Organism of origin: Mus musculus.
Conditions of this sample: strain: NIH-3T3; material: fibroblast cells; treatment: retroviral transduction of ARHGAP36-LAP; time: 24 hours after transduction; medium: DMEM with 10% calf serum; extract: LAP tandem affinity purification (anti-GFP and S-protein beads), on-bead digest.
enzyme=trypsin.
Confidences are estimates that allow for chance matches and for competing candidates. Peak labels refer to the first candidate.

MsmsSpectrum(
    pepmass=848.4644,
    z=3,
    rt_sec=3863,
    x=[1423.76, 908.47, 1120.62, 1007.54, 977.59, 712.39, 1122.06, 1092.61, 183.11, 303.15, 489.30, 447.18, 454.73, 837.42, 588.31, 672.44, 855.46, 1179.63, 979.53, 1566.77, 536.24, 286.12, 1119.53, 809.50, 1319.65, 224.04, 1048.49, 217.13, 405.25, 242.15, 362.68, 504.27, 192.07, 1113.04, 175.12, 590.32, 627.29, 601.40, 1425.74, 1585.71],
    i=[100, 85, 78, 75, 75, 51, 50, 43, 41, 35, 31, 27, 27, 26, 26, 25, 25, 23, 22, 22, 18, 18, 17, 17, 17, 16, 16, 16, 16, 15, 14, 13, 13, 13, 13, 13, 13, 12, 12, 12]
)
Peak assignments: 175.12: y1, 601.40: y5, 672.44: y6, 809.50: y7, 405.25: y7++, 977.59: y9, 489.30: y9++, 1092.61: y10, 1179.63: y11, 590.32: y11++, 1423.76: y13, 712.39: y13++, 627.29: b5, 362.68: b6++, 837.42: b7, 908.47: b8, 454.73: b8++, 1007.54: b9, 504.27: b9++, 1120.62: b10, 979.53: a9, 447.18: int(PFSD)
Rank 1: [Acetyl]-MERPAPLAVLPFSDPAHALSLLR (99%)
Formula: C116H187N31O31S
Calculated monoisotopic mass: 2542.3730 Da
Precursor error: -0.6 ppm
Share of listed intensity explained: 68%
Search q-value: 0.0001
Protein's organism: Mus musculus
Measured neutral mass: 2542.371 Da
Order not shown by the fragments: M1-A5, P11-F12, P15-A16, L19-L22